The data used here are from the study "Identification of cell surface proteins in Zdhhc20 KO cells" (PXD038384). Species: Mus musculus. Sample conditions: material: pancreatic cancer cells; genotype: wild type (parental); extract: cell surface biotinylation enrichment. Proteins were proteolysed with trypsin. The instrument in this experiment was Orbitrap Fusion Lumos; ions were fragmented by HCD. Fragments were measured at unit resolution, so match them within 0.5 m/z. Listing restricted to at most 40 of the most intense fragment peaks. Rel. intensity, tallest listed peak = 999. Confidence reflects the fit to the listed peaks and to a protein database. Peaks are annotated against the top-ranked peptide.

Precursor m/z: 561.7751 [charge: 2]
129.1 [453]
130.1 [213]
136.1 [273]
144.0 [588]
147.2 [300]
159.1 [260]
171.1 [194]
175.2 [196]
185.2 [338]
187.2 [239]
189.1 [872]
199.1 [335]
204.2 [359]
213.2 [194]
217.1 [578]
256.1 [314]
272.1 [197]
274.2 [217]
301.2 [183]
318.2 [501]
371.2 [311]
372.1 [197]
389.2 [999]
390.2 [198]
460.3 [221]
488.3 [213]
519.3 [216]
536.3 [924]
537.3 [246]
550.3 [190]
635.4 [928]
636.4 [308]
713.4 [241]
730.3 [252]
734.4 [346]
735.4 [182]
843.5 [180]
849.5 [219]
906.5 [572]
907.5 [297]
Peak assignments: 147.2: y1 | 204.2: y2 | 318.2: y3 | 389.2: y4 | 536.3: y5 | 635.4: y6 | 734.4: y7 | 849.5: y8 | 906.5: y9 | 217.1: b2 | 274.2: b3 | 488.3: b5 | 129.1: y1-H2O | 187.2: y2-NH3 | 301.2: y3-NH3 | 519.3: y5-NH3 | 199.1: b2-H2O | 256.1: b3-H2O | 189.1: a2 | 371.2: b4-H2O or y4-H2O | 390.2: y4 M+1 | 537.3: y5 M+1 | 636.4: y6 M+1 | 735.4: y7 M+1 | 907.5: y9 M+1
Candidate: DTGDVVFANGK
ID confidence: very strong
Modifications: none; Elemental formula: C48H75N13O18; Precursor mass error: +0.3 ppm; Matched intensity: 73%; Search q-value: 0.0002; Protein: Myelin regulatory factor (Myrf, Q3UR85); Species: Mus musculus; Neutral mass: 1121.536 Da